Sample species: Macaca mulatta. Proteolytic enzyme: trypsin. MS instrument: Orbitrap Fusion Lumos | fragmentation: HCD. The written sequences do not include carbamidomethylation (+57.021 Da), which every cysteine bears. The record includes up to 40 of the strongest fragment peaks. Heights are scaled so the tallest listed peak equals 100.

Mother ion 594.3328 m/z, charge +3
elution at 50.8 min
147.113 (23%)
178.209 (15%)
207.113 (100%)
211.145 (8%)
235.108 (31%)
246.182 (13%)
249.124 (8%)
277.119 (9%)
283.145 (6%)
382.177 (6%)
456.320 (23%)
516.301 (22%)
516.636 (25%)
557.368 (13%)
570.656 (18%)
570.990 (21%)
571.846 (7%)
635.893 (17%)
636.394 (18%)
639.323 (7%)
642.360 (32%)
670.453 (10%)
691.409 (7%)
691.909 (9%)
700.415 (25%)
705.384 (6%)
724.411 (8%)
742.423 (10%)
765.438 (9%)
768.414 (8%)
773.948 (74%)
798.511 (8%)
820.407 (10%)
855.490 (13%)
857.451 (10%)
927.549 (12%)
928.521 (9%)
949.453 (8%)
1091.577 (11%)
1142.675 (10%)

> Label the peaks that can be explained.
147.113: y1 +K; 246.182: y2 +V; 456.320: y4 +PL; 557.368: y5 +T; 670.453: y6 +L; 798.511: y7 +Q; 927.549: y8 +E; 1142.675: y10 +SK; 571.846: y10^2; 635.893: y11^2 +K; 700.415: y12^2 +E; 773.948: y13^2 +F; 516.301: y13^3; 570.656: y14^3 +Y; 235.108: b2 +AY; 382.177: b3 +F; 768.414: b13^2; 691.409: y12-H2O^2; 765.438: y13-NH3^2; 207.113: a2; 211.145: internal PL; 249.124: internal FE-CO; 277.119: internal FE; 516.636: y13^3 isotope; 570.990: y14^3 isotope; 636.394: y11^2 isotope; 691.909: y12-H2O^2 isotope

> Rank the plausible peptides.
AYFEKSKEQLTPLVK
Confidence: 99%